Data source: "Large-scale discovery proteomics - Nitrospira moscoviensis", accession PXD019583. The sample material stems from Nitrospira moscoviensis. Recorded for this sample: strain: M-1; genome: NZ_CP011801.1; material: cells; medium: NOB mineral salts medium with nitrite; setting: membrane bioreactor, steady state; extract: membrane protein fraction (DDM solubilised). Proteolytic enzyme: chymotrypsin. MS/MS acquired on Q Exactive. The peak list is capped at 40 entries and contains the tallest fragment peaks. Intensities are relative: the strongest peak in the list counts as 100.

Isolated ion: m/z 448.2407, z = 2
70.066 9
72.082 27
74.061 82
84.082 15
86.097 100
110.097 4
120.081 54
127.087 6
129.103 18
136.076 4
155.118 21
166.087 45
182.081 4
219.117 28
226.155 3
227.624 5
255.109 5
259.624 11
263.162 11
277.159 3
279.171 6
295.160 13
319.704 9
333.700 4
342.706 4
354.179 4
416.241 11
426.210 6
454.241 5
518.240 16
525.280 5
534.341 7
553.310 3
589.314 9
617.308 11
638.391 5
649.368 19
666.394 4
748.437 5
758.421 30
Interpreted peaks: [(166.09, "y1"), (279.17, "y2"), (534.34, "y4"), (649.37, "y5"), (748.44, "y6"), (518.24, "b4"), (259.62, "b4^2+"), (617.31, "b5"), (454.24, "b4-CH4SO"), (553.31, "b5-CH4SO"), (666.39, "b6-CH4SO"), (219.12, "a2"), (589.31, "a5"), (416.24, "p-CH4SO^2+"), (72.08, "immonium V"), (86.10, "immonium L/I"), (120.08, "immonium F")]
Top hit: M(+15.99)VDRVLF
Assignment confidence: very high, 99%
Modified residues: oxidation on M1
Theoretical neutral mass: 894.4633 Da
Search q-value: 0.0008
Neutral mass: 894.467 Da
Cleavage: one end was not made by the enzyme
Order not fixed by the main ion series: none